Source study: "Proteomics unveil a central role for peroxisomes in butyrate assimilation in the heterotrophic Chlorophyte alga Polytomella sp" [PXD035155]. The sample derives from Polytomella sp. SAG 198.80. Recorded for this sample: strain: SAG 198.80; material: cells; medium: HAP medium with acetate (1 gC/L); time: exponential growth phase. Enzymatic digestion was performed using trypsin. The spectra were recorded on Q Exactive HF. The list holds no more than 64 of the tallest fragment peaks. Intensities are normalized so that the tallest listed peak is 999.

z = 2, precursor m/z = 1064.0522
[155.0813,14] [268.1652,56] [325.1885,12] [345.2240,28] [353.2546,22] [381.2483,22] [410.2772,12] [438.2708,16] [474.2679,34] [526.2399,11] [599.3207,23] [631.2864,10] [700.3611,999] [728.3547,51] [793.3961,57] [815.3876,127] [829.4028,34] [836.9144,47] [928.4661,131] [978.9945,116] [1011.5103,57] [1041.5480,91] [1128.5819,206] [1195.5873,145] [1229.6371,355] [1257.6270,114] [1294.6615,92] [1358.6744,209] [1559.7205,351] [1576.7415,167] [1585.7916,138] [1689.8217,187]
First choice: GIPGLLW(diox)ETSLLDPEEGIR
Confidence: high
Chemical formula: C95H151N23O32; Monoisotopic mass: 2126.0895 Da; Backbone bonds with an ion: 14 of 18; Protein: Citrate synthase (PPAR00522_LOCUS15355, A0A6U0X887); Precursor neutral mass: 2126.090 Da; Order not fixed by the main ion series: G1-I2, P14-E15, G17-R19
Labelled peaks: y6 (700.3611), y11 (1229.6371), y13-NH3 (1559.7205), y12 (1358.6744), y10 (1128.5819), y14 (1689.8217), y13 (1576.7415), y8 (928.4661), y7 (815.3876), y17++ (978.9945), y9 (1041.5480), b3 (268.1652), PGLLW(diox)E internal (728.3547), y14-NH3++ (836.9144), y4 (474.2679), y3 (345.2240), PGLLW(diox) internal (599.3207), IPGL internal (381.2483), b5 (438.2708), PG internal (155.0813), b4 (325.1885), a5 (410.2772)